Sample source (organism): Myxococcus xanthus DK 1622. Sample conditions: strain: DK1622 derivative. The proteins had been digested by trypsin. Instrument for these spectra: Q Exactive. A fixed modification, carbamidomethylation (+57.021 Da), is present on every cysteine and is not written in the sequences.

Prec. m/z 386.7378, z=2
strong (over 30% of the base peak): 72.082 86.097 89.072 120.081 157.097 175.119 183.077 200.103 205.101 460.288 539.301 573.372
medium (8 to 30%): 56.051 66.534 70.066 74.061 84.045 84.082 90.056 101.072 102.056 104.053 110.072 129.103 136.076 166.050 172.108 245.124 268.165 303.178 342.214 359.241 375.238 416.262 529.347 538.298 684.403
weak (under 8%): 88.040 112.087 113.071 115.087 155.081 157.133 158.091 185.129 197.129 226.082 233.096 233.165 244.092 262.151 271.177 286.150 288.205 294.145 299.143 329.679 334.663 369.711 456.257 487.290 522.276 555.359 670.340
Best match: AQLTAIR (99%)
Precursor mass error: +1.0 ppm
Intensity explained: 48%
Bond coverage: 5 of 6
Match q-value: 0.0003
Protein match: Branched chain amino acid ABC transporter, periplasmic amino acid-binding protein (MXAN_6665, Q1CXU1)
Neutral mass: 771.461 Da
Stretches of unproven order: A1-Q2
Peak labels:
immonium T	74.06
immonium Q-NH3	84.05
immonium L/I	86.10
immonium Q	101.07
immonium R-NH3	112.09
int. AI-CO	157.13
y1-NH3	158.09
a2	172.11
y1	175.12
b2-NH3	183.08
int. AI	185.13
b2	200.10
y2-NH3	271.18
y2	288.21
y3-NH3	342.21
y3	359.24
y4	460.29
y5-H2O	555.36
y5	573.37
y6-NH3	684.40